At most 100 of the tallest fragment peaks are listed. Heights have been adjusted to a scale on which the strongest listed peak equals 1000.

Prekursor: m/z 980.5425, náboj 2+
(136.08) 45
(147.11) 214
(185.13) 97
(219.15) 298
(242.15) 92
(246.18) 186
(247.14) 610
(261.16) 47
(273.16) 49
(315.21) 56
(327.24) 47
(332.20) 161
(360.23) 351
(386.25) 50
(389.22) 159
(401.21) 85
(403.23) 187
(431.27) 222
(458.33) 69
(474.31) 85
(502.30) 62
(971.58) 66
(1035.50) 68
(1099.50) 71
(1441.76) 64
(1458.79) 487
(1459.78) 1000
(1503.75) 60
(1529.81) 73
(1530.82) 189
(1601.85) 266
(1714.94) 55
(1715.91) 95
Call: VFLAAPTSSDERLDLVVK (90%)
Modifications: none; Formula: C88H146N22O28; Error: +1.4 ppm; Intensity explained: 59%; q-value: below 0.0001; Neutral mass: 1959.070 Da
Peaks accounted for:
- 147.11: y1
- 185.13: LA internal
- 219.15: a2
- 246.18: y2
- 247.14: b2
- 261.16: FL internal
- 327.24: y3-18
- 332.20: FLA internal
- 360.23: b3
- 403.23: FLAA internal
- 431.27: b4
- 458.33: y4
- 474.31: a5
- 502.30: b5
- 971.58: y8
- 1441.76: y13-17
- 1458.79: y13
- 1529.81: y14

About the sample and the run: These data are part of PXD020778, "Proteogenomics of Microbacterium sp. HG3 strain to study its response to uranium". Organism: Microbacterium sp. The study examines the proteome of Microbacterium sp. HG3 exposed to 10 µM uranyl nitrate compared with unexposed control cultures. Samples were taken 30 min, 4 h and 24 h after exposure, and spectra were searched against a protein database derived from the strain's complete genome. Sample conditions: strain: HG3. Digestion was done with trypsin. The experiment used Q Exactive HF as its mass spectrometer.